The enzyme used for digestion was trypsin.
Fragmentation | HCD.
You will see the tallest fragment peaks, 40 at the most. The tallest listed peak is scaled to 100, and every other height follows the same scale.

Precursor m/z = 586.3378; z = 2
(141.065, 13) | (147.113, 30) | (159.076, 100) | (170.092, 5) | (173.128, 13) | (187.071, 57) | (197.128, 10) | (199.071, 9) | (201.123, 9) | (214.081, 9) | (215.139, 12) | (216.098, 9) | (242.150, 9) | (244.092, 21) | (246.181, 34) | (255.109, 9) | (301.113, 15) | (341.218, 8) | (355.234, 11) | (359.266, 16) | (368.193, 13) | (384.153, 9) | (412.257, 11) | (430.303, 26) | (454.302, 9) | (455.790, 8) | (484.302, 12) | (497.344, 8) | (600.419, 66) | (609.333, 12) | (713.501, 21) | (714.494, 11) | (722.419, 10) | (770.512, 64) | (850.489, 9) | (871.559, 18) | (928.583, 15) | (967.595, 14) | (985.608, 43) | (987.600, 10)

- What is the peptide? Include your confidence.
  DAGGTGLGLAIVK
Confidence in the match: 0.99
Could also be: none

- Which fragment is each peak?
  147.11  y1
159.08  a2
187.07  b2
216.10  a3
242.15  int GLA
244.09  b3
246.18  y2
301.11  b4
341.22  int GLGL
355.23  int LGLA
359.27  y3
384.15  b5-H2O
430.30  y4
455.79  y10-H2O²⁺
484.30  y11-H2O²⁺
770.51  y8
871.56  y9
928.58  y10
967.60  y11-H2O
985.61  y11

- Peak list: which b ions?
  b2, b3 and b4.

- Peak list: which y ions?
  y1, y2, y3, y4, y8, y9, y10 and y11.

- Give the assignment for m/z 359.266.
  The peak at m/z 359.266 is y3: the last 3 residues (IVK), charge 1+.

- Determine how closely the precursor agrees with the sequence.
  Computed m/z 586.3377, giving +0.2 ppm error.